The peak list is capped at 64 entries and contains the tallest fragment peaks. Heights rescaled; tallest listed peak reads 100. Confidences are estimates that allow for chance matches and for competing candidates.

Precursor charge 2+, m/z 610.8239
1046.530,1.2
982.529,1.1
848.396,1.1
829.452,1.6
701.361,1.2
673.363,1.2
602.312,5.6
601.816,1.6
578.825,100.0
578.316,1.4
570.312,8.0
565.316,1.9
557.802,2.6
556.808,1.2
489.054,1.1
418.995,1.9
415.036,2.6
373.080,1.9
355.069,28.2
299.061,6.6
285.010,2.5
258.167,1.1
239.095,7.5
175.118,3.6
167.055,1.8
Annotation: y1 at 175.118; b6 at 701.361; b7 at 848.396; b9 at 1046.530; b9-CH4SO at 982.529; a6 at 673.363; prec-CH4SO^2 at 578.825; prec-H2O^2 at 601.816; prec-NH3^2 at 602.312
Candidate sequences:
1. RESTLNM[+15.9949]VVR - 90%
Modified residues: oxidation on M7; Chemical formula: C49H89N17O17S; Calculated monoisotopic mass: 1219.6343 Da; Protein match: Serine protease HTRA1 (HTRA1, Q92743); Position in protein: 454-463; Taxon: Homo sapiens; Precursor neutral mass: 1219.633 Da

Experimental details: The sample was prepared from Homo sapiens. The digesting enzyme was trypsin. Recorded on Orbitrap Fusion Lumos.